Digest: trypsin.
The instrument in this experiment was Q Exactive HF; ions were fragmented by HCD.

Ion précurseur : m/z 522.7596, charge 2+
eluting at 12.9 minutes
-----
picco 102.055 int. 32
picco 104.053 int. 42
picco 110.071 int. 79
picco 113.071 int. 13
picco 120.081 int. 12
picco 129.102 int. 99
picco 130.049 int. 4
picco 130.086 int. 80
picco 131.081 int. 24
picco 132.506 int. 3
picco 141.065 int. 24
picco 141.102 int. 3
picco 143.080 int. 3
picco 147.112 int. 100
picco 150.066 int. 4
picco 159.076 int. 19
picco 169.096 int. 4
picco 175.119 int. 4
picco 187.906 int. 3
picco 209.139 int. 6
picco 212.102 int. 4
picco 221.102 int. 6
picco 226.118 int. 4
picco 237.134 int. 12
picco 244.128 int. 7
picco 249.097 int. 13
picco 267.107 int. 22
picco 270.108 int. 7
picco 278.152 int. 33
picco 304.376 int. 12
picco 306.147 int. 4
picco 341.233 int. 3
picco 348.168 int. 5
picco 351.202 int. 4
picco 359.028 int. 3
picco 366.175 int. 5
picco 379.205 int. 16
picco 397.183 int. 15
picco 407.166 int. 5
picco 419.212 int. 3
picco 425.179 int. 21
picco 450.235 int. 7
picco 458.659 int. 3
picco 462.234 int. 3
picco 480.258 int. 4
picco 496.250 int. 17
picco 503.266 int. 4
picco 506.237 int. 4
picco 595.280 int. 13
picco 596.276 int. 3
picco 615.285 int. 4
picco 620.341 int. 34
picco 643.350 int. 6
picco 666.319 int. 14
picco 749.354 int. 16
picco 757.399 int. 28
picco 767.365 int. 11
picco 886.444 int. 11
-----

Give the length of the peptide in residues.
The peptide has 10 residues.

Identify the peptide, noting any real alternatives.
GTEHVAATMK (secure, 99%)

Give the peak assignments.
imm E at 102.055; imm M at 104.053; imm H at 110.071; y1-18 at 129.102; y1-17 at 130.086; a2 at 131.081; b2-18 at 141.065; internal AA at 143.080; y1 at 147.112; b2 at 159.076; internal HV-28 at 209.139; internal AAT-18 at 226.118; internal HV at 237.134; internal AAT at 244.128; internal EH-18 at 249.097; internal EH at 267.107; b3-18 at 270.108; y2 at 278.152; internal EHV at 366.175; internal HVAA at 379.205; a4 at 397.183; b4-18 at 407.166; b4 at 425.179; y4 at 450.235; y5-18 at 503.266; b5-18 at 506.237; b6 at 595.280; y6 at 620.341; b7 at 666.319; b8-18 at 749.354; y7 at 757.399; b8 at 767.365; y8 at 886.444

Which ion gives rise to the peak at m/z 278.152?
Ion y2 is the peak at m/z 278.152: the last 2 residues (MK), charge 1+.